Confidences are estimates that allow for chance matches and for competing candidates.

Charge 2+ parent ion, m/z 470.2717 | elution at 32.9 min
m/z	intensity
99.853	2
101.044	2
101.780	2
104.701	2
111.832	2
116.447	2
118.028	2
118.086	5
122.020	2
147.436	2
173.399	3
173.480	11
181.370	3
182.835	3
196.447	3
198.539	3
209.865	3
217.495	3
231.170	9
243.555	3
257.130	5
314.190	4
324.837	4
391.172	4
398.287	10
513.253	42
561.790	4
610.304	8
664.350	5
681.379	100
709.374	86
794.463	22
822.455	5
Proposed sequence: RQGNGPVLV (highly likely)
Elemental formula: C40H70N14O12
Theoretical neutral mass: 938.5298 Da
Precursor mass error: -1.0 ppm
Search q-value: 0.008
Measured neutral mass: 938.529 Da
Residues the ladder does not order: R1-G5
Assigned peaks: [(118.086, "y1"), (231.170, "y2"), (257.130, "b5++"), (314.190, "a3"), (513.253, "b5"), (610.304, "b6"), (681.379, "a7"), (709.374, "b7"), (794.463, "a8"), (822.455, "b8")]

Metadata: Sample source (organism): Homo sapiens. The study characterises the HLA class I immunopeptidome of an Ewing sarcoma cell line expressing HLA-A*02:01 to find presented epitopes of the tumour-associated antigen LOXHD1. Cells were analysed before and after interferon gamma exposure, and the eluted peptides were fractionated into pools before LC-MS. Peptides analyzed as is, no protease digest. Recorded on Orbitrap Fusion.